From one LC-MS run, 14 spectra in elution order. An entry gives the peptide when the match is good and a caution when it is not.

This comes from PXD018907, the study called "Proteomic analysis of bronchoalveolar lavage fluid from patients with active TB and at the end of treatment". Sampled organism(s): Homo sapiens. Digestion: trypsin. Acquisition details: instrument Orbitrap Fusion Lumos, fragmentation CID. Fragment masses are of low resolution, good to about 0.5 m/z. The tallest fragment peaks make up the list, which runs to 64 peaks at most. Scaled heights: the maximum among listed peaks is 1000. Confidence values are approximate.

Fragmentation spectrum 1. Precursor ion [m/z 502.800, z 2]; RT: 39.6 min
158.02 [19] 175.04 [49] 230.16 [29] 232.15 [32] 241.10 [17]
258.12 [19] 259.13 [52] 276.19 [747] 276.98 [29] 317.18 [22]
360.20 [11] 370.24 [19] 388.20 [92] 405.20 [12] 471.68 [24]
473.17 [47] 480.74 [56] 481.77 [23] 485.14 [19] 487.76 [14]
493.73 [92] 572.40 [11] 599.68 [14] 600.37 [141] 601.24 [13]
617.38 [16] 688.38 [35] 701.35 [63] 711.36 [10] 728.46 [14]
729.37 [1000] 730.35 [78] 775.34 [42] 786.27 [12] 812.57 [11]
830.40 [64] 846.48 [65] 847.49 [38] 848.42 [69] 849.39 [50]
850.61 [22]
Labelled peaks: 175.04 (y1 +R), 276.19 (y2 +T), 405.20 (y3 +E), 688.38 (y6 +ALV), 317.18 (b1 +(+229.16)-S), 388.20 (b2 +A), 600.37 (b4 +LV), 729.37 (b5 +E), 830.40 (b6 +T), 259.13 (y2-NH3), 473.17 (a3), 701.35 (a5), 493.73 (precursor-H2O²⁺), 601.24 (b4 isotope), 730.35 (b5 isotope)
Proposed sequence: (+229.16)-SALVETR (prob. 98%)
Theoretical neutral mass: 1003.5865 Da
Backbone bonds with an ion: 5 of 6
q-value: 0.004

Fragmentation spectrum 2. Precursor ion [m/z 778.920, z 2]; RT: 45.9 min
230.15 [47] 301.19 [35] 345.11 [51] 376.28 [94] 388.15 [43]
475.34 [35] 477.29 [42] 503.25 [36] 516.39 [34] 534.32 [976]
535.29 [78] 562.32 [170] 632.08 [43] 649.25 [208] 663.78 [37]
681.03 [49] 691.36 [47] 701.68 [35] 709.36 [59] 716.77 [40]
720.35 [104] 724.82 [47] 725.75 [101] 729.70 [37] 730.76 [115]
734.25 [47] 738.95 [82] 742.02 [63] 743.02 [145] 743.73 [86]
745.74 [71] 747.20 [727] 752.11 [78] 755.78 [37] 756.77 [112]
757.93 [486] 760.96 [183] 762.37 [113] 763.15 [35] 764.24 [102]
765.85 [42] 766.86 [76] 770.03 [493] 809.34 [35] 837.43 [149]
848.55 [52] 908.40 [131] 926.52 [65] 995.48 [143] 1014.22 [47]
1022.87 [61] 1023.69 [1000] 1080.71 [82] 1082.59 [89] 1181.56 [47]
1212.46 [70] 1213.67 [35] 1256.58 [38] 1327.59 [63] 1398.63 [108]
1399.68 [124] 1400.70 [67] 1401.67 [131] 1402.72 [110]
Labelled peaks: 376.28 (y1 +K(+229.16)), 477.29 (y2 +T), 534.32 (y3 +G), 649.25 (y4 +N(+0.98)), 720.35 (y5 +A), 848.55 (y6 +Q), 995.48 (y7 +F), 1082.59 (y8 +S), 1256.58 (y10 +SS), 301.19 (b1 +(+229.16)-A), 388.15 (b2 +S), 475.34 (b3 +S), 562.32 (b4 +S), 709.36 (b5 +F), 837.43 (b6 +Q), 908.40 (b7 +A), 1181.56 (b10 +N(+0.98)GT), 516.39 (y3-H2O), 691.36 (b5-H2O), 770.03 (precursor-H2O²⁺), 535.29 (y3 isotope)
Proposed sequence: (+229.16)-ASSSFQAN(+0.98)GTK(+229.16) (prob. 99%)
Theoretical neutral mass: 1555.8248 Da
Backbone bonds with an ion: 10 of 10
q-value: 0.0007

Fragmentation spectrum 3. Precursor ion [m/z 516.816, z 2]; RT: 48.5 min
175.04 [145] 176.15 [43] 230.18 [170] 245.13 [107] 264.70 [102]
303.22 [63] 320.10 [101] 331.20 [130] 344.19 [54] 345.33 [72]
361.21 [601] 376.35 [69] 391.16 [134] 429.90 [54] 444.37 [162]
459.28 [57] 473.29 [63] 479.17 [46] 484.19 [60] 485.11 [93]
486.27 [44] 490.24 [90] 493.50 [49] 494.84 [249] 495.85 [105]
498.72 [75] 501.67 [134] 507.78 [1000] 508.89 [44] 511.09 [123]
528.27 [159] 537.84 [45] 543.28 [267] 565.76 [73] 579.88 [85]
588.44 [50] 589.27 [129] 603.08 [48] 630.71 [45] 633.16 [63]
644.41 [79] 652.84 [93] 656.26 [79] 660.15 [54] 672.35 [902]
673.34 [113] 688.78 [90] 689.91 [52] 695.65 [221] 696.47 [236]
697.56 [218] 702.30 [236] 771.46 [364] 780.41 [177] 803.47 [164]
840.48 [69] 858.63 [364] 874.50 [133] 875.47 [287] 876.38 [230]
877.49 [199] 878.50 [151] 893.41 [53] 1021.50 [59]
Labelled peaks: 175.04 (y1 +R), 361.21 (y3 +VS), 490.24 (y4 +E), 589.27 (y5 +V), 702.30 (y6 +L), 331.20 (b1 +(+229.16)-T), 444.37 (b2 +L), 543.28 (b3 +V), 672.35 (b4 +E), 771.46 (b5 +V), 858.63 (b6 +S), 245.13 (y2-NH3), 344.19 (y3-NH3), 473.29 (y4-NH3), 840.48 (b6-H2O), 303.22 (a1), 644.41 (a4), 507.78 (precursor-H2O²⁺), 673.34 (b4 isotope)
Proposed sequence: (+229.16)-TLVEVSR (prob. 99%)
Theoretical neutral mass: 1031.6178 Da
Backbone bonds with an ion: 6 of 6
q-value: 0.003

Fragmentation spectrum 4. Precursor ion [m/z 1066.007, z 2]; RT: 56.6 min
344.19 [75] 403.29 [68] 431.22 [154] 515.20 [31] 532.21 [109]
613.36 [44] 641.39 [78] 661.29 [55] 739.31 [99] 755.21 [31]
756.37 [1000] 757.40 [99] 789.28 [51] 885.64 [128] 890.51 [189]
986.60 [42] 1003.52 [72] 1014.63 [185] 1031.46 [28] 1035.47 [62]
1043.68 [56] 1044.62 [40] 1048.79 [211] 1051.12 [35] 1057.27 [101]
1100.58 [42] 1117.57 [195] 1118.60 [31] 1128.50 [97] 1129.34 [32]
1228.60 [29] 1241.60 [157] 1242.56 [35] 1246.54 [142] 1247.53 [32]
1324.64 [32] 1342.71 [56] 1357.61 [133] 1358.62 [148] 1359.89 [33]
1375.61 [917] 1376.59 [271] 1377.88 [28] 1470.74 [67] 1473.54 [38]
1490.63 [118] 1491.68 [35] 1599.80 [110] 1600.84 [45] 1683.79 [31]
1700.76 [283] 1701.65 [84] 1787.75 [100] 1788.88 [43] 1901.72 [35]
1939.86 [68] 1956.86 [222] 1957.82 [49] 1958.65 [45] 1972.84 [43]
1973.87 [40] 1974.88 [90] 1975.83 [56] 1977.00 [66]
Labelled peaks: 532.21 (y4), 661.29 (y5 +E), 789.28 (y6 +Q), 890.51 (y7 +T), 1003.52 (y8 +L), 1117.57 (y9 +N), 1246.54 (y10 +E), 1375.61 (y11 +E), 1490.63 (y12 +D), 1700.76 (y14 +PL), 1787.75 (y15 +S), 344.19 (b1 +(+229.16)-N), 431.22 (b2 +S), 641.39 (b4 +PL), 756.37 (b5 +D), 1014.63 (b7 +EE), 1128.50 (b8 +N), 1241.60 (b9 +L), 1342.71 (b10 +T), 1470.74 (b11 +Q), 1599.80 (b12 +E), 1956.86 (b15 +NQD), 515.20 (y4-NH3), 1228.60 (y10-H2O), 1357.61 (y11-H2O), 1358.62 (y11-NH3), 1473.54 (y12-NH3), 1683.79 (y14-NH3), 739.31 (b5-NH3), 1324.64 (b10-H2O), 1939.86 (b15-NH3), 403.29 (a2), 613.36 (a4), 885.64 (y15-H2O²⁺ or b6), 1057.27 (precursor-H2O²⁺), 757.40 (b5 isotope), 1118.60 (y9 isotope), 1129.34 (b8 isotope), 1242.56 (b9 isotope), 1247.53 (y10 isotope), 1376.59 (y11 isotope), 1491.68 (y12 isotope), 1600.84 (b12 isotope), 1701.65 (y14 isotope), 1788.88 (y15 isotope), 1957.82 (b15 isotope)
Proposed sequence: (+229.16)-NSPLDEENLTQENQDR (prob. 99%)
Theoretical neutral mass: 2130.0028 Da
Backbone bonds with an ion: 12 of 15
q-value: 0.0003

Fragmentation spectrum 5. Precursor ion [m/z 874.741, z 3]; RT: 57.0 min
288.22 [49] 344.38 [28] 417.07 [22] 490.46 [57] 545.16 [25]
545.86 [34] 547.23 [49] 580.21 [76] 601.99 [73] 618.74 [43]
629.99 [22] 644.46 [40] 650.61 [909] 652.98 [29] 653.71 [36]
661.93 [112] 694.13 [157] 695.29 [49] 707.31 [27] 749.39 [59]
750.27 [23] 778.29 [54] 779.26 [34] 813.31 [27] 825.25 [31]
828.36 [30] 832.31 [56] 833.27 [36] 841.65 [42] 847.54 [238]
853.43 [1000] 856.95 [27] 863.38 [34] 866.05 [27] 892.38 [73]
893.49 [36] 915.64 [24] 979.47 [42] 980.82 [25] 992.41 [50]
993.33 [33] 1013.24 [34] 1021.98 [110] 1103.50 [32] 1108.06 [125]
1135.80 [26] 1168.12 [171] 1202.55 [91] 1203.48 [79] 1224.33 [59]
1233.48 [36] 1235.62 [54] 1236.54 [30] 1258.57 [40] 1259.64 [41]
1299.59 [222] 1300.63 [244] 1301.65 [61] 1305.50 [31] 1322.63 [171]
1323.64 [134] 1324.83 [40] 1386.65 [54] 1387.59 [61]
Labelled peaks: 288.22 (y2 +LR), 580.21 (y4 +YE), 832.31 (y6 +HD), 992.41 (y7 +C(+57.02)), 1202.55 (y9 +PL), 1299.59 (y10 +P), 650.61 (y10²⁺), 1386.65 (y11 +S), 694.13 (y11²⁺), 1168.12 (y19²⁺), 547.23 (b3 +(+229.16)-GLM(+15.99)), 707.31 (b4 +C(+57.02)), 778.29 (b5 +A), 892.38 (b6 +N), 979.47 (b7 +S), 1235.62 (b9 +QQ), 1322.63 (b10 +S), 661.93 (b10²⁺), 1305.50 (b10-NH3), 779.26 (b5 isotope), 833.27 (y6 isotope), 893.49 (b6 isotope), 993.33 (y7 isotope), 1203.48 (y9 isotope), 1236.54 (b9 isotope), 1323.64 (b10 isotope)
Proposed sequence: (+229.16)-GLM(+15.99)C(+57.02)ANSQQSPPLC(+57.02)HDYELR isolated at M+1 (prob. 50%); alternatively (+229.16)-GLM(+15.99)C(+57.02)ANSQ(+0.98)QSPPLC(+57.02)HDYELR (prob. 20%); alternatively (+229.16)-GLM(+15.99)C(+57.02)ANSQQ(+0.98)SPPLC(+57.02)HDYELR (prob. 20%)

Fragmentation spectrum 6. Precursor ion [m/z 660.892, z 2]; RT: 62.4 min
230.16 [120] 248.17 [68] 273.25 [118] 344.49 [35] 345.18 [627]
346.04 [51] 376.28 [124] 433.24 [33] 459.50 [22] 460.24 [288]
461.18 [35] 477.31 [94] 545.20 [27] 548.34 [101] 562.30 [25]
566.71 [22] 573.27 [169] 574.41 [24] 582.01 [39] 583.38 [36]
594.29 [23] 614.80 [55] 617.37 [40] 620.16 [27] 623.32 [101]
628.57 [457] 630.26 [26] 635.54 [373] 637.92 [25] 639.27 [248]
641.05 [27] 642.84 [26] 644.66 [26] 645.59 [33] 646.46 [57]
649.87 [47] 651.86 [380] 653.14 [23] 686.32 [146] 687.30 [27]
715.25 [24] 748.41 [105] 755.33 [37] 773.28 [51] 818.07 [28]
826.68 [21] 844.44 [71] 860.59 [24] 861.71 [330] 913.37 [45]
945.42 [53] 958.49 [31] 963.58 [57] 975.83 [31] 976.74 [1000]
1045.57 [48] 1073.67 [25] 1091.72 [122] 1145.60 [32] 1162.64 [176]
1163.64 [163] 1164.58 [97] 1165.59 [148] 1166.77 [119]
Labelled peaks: 376.28 (y1 +K(+229.16)), 477.31 (y2 +T), 548.34 (y3 +A), 635.54 (y4 +S), 748.41 (y5 +I), 861.71 (y6 +L), 976.74 (y7 +D), 345.18 (b1 +(+229.16)-N(+0.98)), 460.24 (b2 +D), 573.27 (b3 +L), 686.32 (b4 +I), 773.28 (b5 +S), 844.44 (b6 +A), 945.42 (b7 +T), 617.37 (y4-H2O), 958.49 (y7-H2O), 755.33 (b5-H2O), 545.20 (a3), 651.86 (precursor-H2O²⁺), 461.18 (b2 isotope), 574.41 (b3 isotope), 687.30 (b4 isotope)
Proposed sequence: (+229.16)-N(+0.98)DLISATK(+229.16) (prob. 99%)
Theoretical neutral mass: 1319.7702 Da
Backbone bonds with an ion: 7 of 7
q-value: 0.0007

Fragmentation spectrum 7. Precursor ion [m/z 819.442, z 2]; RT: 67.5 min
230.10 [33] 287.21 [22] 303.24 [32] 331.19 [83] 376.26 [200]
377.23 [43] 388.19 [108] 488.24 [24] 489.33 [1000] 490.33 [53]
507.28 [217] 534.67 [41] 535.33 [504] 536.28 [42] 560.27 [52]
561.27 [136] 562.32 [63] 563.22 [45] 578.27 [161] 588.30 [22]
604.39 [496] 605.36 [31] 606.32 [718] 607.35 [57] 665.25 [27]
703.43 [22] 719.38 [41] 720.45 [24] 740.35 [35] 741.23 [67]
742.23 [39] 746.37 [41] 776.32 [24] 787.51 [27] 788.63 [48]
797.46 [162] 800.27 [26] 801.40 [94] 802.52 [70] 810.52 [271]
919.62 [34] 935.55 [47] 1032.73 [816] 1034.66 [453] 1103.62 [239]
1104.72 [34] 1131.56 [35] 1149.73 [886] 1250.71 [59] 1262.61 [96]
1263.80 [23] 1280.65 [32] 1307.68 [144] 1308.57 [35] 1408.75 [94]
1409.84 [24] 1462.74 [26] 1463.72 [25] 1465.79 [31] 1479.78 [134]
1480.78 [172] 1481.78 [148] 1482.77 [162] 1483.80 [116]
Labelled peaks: 376.26 (y1 +K(+229.16)), 489.33 (y2 +L), 604.39 (y3 +D), 719.38 (y4 +D), 935.55 (y6 +DT), 1032.73 (y7 +P), 1103.62 (y8 +A), 1250.71 (y9 +F), 1307.68 (y10 +G), 331.19 (b1 +(+229.16)-T), 388.19 (b2 +G), 535.33 (b3 +F), 606.32 (b4 +A), 703.43 (b5 +P), 919.62 (b7 +DT), 1034.66 (b8 +D), 1262.61 (b10 +DL), 588.30 (b4-H2O), 801.40 (b6-NH3), 1131.56 (b9-H2O), 303.24 (a1), 507.28 (a3), 578.27 (a4), 810.52 (precursor-H2O²⁺), 377.23 (y1 isotope), 490.33 (y2 isotope), 536.28 (b3 isotope), 605.36 (y3 isotope), 607.35 (b4 isotope), 720.45 (y4 isotope), 1104.72 (y8 isotope), 1263.80 (b10 isotope), 1308.57 (y10 isotope)
Proposed sequence: (+229.16)-TGFAPDTDDLK(+229.16) (prob. 99%)
Theoretical neutral mass: 1636.8714 Da
Backbone bonds with an ion: 9 of 10
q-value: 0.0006

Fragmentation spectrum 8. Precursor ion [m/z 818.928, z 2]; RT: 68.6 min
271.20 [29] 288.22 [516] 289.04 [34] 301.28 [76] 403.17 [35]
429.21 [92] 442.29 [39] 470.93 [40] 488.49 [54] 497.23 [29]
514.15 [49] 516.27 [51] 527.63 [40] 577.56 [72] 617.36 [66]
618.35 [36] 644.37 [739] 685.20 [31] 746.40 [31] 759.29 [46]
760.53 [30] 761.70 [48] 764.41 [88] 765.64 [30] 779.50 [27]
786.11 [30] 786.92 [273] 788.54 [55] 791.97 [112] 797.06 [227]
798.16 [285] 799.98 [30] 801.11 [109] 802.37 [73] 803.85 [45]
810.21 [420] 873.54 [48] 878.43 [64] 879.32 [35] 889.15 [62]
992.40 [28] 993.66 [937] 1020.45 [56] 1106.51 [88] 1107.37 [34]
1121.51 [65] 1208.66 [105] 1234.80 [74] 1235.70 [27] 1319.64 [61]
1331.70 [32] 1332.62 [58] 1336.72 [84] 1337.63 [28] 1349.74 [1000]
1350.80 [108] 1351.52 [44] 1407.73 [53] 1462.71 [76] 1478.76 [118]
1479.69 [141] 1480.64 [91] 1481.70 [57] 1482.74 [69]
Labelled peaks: 288.22 (y2 +LR), 403.17 (y3 +D), 644.37 (y5 +LQ), 759.29 (y6 +D), 873.54 (y7 +N), 1020.45 (y8 +F), 1121.51 (y9 +T), 1208.66 (y10 +S), 1336.72 (y11 +Q), 301.28 (b1 +(+229.16)-A), 429.21 (b2 +Q), 516.27 (b3 +S), 617.36 (b4 +T), 764.41 (b5 +F), 878.43 (b6 +N), 993.66 (b7 +D), 1106.51 (b8 +L), 1234.80 (b9 +Q), 1349.74 (b10 +D), 1462.71 (b11 +L), 271.20 (y2-NH3), 1319.64 (y11-NH3), 746.40 (b5-H2O), 1331.70 (b10-H2O), 1332.62 (b10-NH3), 488.49 (a3), 810.21 (precursor-H2O²⁺), 879.32 (b6 isotope), 1107.37 (b8 isotope), 1235.70 (b9 isotope), 1337.63 (y11 isotope), 1350.80 (b10 isotope)
Proposed sequence: (+229.16)-AQSTFNDLQDLR (prob. 99%)
Theoretical neutral mass: 1635.8419 Da
Backbone bonds with an ion: 11 of 11
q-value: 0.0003

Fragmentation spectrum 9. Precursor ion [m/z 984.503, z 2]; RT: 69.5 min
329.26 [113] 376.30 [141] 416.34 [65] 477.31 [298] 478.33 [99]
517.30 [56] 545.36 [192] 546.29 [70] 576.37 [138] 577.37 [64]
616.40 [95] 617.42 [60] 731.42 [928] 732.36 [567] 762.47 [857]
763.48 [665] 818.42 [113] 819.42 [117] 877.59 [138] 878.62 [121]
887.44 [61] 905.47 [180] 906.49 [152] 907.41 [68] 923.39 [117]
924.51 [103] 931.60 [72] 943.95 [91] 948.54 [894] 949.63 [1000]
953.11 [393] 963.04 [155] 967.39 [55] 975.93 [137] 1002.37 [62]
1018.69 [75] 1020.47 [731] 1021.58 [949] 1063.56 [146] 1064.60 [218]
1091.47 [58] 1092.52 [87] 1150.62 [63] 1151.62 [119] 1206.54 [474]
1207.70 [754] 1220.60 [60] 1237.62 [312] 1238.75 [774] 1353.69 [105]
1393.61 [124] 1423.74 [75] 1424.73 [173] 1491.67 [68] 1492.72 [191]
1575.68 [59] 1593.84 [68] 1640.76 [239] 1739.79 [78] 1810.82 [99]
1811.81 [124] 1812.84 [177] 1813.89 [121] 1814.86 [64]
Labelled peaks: 376.30 (y1 +K(+229.16)), 477.31 (y2 +T), 576.37 (y3 +V), 762.47 (y4 +W), 877.59 (y5 +D), 948.54 (y6 +A), 1063.56 (y7 +N(+0.98)), 1150.62 (y8 +S), 1237.62 (y9 +S), 1423.74 (y11 +AD), 329.26 (b1 +(+229.16)-V), 416.34 (b2 +S), 545.36 (b3 +E), 616.40 (b4 +A), 731.42 (b5 +D), 818.42 (b6 +S), 905.47 (b7 +S), 1020.47 (b8 +N(+0.98)), 1091.47 (b9 +A), 1206.54 (b10 +D), 1491.67 (b12 +WV), 931.60 (y6-NH3), 1220.60 (y9-NH3), 887.44 (b7-H2O), 1002.37 (b8-H2O), 1575.68 (b13-NH3), 517.30 (a3), 478.33 (y2 isotope), 546.29 (b3 isotope), 577.37 (y3 isotope), 732.36 (b5 isotope)
Proposed sequence: (+229.16)-VSEADSSN(+0.98)ADWVTK(+229.16) (prob. 99%)
Theoretical neutral mass: 1966.9889 Da
Backbone bonds with an ion: 13 of 13
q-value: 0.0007

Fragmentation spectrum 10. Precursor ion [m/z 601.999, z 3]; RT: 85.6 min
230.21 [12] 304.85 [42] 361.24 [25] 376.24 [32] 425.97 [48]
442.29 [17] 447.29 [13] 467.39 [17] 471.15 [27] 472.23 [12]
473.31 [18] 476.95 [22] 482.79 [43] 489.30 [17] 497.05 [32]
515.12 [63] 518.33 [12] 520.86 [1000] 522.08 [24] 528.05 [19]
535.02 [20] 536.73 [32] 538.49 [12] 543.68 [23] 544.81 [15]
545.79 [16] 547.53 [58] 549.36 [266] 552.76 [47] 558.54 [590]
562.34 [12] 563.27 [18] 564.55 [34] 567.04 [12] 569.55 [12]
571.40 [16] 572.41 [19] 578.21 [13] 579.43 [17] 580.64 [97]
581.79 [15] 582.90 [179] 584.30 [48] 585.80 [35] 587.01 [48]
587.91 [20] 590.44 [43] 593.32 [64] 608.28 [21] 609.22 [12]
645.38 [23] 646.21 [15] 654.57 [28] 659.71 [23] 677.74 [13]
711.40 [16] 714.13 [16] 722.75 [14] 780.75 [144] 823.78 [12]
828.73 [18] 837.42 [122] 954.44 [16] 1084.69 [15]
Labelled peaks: 471.15 (b2 +(+229.16)-LQ), 608.28 (b3 +H), 304.85 (b3²⁺), 361.24 (b4²⁺ +L), 425.97 (b5²⁺ +E), 482.79 (b6²⁺ +N), 547.53 (b7²⁺ +E), 654.57 (b9²⁺ +LT), 780.75 (b11²⁺ +HD), 520.86 (b11³⁺), 837.42 (b12²⁺ +I), 558.54 (b12³⁺), 645.38 (b9-H2O²⁺)
Proposed sequence: (+229.16)-LQHLENELTHDII (prob. 99%)
Theoretical neutral mass: 1802.9730 Da
Backbone bonds with an ion: 9 of 12
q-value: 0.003

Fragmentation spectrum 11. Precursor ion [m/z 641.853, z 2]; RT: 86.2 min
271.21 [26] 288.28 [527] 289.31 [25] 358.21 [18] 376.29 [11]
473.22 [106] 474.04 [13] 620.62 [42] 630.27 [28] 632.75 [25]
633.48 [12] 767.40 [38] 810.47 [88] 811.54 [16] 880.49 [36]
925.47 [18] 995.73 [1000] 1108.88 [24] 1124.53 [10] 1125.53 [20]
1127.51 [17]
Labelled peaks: 288.28 (y2 +LR), 810.47 (y6), 925.47 (y7 +D), 358.21 (b1 +(+229.16)-Q), 473.22 (b2 +D), 767.40 (b4 +FF), 880.49 (b5 +I), 995.73 (b6 +D), 271.21 (y2-NH3), 632.75 (precursor-H2O²⁺), 474.04 (b2 isotope), 811.54 (y6 isotope)
Proposed sequence: (+229.16)-QDFFIDLR (prob. 99%)
Theoretical neutral mass: 1281.6920 Da
Backbone bonds with an ion: 5 of 7
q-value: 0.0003

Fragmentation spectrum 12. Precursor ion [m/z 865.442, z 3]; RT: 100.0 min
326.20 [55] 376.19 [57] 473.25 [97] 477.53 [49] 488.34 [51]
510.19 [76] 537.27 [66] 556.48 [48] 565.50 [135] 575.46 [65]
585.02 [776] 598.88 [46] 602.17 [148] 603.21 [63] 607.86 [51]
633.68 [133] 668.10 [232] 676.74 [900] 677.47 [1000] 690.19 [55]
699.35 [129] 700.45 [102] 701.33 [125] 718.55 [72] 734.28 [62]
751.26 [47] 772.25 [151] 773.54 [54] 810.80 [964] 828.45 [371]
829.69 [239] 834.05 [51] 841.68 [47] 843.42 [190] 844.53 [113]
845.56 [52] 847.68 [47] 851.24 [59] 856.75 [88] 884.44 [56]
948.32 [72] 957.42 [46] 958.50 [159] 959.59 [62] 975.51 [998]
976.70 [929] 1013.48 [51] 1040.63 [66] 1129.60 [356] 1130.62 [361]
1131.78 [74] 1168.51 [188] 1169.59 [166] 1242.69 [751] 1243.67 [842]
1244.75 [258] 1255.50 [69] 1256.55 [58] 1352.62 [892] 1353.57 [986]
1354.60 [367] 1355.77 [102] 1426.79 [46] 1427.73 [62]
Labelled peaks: 473.25 (y3 +C(+57.02)HR(+0.98)), 602.17 (y4 +E), 701.33 (y5 +V), 772.25 (y6 +A), 843.42 (y7 +A), 1168.51 (y10 +PLD), 585.02 (y10²⁺), 1255.50 (y11 +S), 1352.62 (y12 +P), 676.74 (y12²⁺), 810.80 (y15²⁺ +PGI), 699.35 (b4), 828.45 (b5 +E), 975.51 (b6 +F), 1129.60 (b8 +PG), 565.50 (b8²⁺), 1242.69 (b9 +I), 1426.79 (b11 +PS), 957.42 (b6-H2O), 556.48 (a3), 958.50 (b6-NH3 or y8), 603.21 (y4 isotope), 844.53 (y7 isotope), 1169.59 (y10 isotope), 1256.55 (y11 isotope)
Proposed sequence: (+229.16)-LLQDEFPGIPSPLDAAVEC(+57.02)HR(+0.98) (prob. 85%)
Theoretical neutral mass: 2593.3049 Da
Backbone bonds with an ion: 12 of 20
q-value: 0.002

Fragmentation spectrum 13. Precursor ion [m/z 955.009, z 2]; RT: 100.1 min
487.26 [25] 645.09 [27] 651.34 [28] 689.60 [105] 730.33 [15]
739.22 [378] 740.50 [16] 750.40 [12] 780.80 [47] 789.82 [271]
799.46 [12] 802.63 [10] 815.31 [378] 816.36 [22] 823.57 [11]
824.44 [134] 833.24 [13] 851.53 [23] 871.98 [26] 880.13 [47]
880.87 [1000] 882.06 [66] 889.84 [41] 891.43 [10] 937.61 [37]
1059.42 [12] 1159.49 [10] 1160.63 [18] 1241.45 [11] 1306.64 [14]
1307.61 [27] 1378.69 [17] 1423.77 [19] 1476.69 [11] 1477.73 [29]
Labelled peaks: 750.40 (y7), 851.53 (y8 +T), 487.26 (b2 +(+229.16)-QE), 1306.64 (b10), 1307.61 (y13-H2O)
Proposed sequence: (+229.16)-QEPSQGTTTFAVTSIL (prob. 90%)
Theoretical neutral mass: 1908.0043 Da
Backbone bonds with an ion: 4 of 15
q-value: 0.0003

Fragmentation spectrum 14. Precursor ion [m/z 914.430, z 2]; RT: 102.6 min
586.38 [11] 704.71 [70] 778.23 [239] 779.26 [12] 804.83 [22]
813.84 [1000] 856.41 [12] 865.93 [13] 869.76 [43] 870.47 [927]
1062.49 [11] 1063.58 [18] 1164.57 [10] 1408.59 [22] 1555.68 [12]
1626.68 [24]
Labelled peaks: 1062.49 (b6)
Proposed sequence: (+229.16)-VYDYYETDEFAIA (prob. 60%)